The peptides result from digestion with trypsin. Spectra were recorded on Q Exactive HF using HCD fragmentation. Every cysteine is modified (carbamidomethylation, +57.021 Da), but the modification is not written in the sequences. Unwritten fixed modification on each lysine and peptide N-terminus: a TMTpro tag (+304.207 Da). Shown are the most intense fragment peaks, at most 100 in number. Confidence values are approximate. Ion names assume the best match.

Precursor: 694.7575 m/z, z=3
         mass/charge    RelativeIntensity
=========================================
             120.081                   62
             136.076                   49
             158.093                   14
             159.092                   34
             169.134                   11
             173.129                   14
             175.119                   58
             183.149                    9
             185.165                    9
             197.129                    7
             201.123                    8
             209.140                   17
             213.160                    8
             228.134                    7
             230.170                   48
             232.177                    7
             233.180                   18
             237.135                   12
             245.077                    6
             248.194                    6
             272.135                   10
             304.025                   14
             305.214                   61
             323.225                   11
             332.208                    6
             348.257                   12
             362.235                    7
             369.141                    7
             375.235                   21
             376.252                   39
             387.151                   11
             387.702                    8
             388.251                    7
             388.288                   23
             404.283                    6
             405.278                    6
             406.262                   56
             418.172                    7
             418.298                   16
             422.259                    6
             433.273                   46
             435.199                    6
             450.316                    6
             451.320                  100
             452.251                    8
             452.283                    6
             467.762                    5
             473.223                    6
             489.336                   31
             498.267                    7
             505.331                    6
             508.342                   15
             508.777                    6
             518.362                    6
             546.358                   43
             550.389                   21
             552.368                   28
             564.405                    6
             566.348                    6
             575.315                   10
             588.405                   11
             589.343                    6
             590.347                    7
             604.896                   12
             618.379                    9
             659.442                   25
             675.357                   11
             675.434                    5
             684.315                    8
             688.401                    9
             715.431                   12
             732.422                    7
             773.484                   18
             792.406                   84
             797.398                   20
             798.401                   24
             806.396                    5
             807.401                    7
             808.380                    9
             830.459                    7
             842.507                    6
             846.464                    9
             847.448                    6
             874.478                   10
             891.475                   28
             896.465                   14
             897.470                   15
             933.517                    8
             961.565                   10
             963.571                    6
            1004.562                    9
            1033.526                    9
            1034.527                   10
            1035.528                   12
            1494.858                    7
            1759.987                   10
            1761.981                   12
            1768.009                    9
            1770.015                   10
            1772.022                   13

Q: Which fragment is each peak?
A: {"175.119": "y1", "375.235": "y3", "575.315": "y5", "688.401": "y6", "874.478": "y7", "1494.858": "y10", "376.252": "b1", "489.336": "b2", "588.405": "b3", "675.434": "b4", "604.896": "b6^2+", "158.093": "y1-NH3", "348.257": "a1", "159.092": "imm(W)", "305.214": "tag ion"}

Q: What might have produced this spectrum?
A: ALVSTKWLAESIR - firm
Probable second peptide in the scan: QLLNCLHVITMYNR (3+), giving b2 546.358, b3 659.442, y5 684.315, b4 773.484, y6 797.398, y7 896.465, b5 933.517, y8 1033.526